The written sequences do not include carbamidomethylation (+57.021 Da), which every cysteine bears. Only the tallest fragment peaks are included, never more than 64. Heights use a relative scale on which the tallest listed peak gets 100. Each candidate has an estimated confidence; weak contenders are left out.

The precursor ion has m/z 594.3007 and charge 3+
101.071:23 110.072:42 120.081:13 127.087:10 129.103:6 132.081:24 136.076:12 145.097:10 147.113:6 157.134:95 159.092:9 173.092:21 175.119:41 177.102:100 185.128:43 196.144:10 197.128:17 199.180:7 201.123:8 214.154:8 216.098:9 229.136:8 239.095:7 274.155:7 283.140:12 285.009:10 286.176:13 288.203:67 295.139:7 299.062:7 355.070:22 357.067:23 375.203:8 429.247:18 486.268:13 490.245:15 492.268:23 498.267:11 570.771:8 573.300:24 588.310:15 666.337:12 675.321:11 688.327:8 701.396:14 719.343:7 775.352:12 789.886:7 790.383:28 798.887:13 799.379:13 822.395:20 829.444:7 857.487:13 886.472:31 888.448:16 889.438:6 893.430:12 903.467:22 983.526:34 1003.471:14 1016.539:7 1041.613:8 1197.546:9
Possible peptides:
  ALASQLGHDLSDSPVDR, 99%
Bonds covered: 10 of 16; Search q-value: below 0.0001; Taxon: Chlamydomonas reinhardtii; Measured neutral mass: 1779.880 Da; Order not shown by the fragments: A1-L2, A3-L6, P14-D16
Explained peaks: 101.071: imm(Q) | 110.072: imm(H) | 157.134: a2 | 175.119: y1 | 185.128: b2 | 486.268: y4 | 570.771: y10^2 | 573.300: y5 | 688.327: y6 | 775.352: y7 | 789.886: y15-18^2 | 798.887: y15^2 | 888.448: y8 | 1003.471: y9 | 1197.546: y11

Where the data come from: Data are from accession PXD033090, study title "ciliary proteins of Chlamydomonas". Origin (species): Chlamydomonas reinhardtii. Sample details: strain: 21gr (CC-1690, mt+); genotype: wild type; material: cilia. Peptides were generated by digestion with trypsin. These are HCD spectra acquired on Q Exactive HF.